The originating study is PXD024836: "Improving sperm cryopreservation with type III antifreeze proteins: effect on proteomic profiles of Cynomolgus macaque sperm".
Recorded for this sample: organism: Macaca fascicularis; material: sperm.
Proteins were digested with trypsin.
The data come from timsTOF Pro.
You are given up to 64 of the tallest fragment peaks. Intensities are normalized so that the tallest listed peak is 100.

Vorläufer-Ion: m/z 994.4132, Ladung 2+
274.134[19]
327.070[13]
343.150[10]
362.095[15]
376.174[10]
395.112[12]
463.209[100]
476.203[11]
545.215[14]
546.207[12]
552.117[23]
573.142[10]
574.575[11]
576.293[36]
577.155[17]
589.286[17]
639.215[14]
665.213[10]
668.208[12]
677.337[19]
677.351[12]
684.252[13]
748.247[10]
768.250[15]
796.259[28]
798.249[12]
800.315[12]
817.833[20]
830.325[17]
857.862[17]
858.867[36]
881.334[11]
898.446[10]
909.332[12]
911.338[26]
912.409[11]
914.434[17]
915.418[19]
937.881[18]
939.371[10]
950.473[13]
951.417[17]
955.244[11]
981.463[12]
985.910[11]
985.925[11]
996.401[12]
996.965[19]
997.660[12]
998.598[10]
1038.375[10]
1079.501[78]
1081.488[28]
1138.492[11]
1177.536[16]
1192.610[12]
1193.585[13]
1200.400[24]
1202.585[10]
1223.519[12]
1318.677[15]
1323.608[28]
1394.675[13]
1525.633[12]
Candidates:
* IC(+57.02)C(+57.02)C(+57.02)AMLEC(+57.02)LTLSDNK [99%]
Modifications: carbamidomethylation on C2, carbamidomethylation on C3, carbamidomethylation on C4 and carbamidomethylation on C9 | Share of listed intensity explained: 37% | Backbone bonds with an ion: 10 of 15 | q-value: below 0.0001 | Neutral mass: 1986.812 Da | Residues whose order the peaks leave open: C9-L10, S13-K16
Peaks accounted for: {"y_4": 463.209, "y_5": 576.293, "b_5": 665.213, "y_6": 677.351, "b_6": 796.259, "y_14^2": 857.862, "b_7": 909.332, "y_15^2": 937.881, "y_8": 950.473, "precursor-NH3^2": 985.910, "b_8": 1038.375, "y_9": 1079.501, "y_10": 1192.610, "y_11": 1323.608, "y_12": 1394.675, "b_12": 1525.633}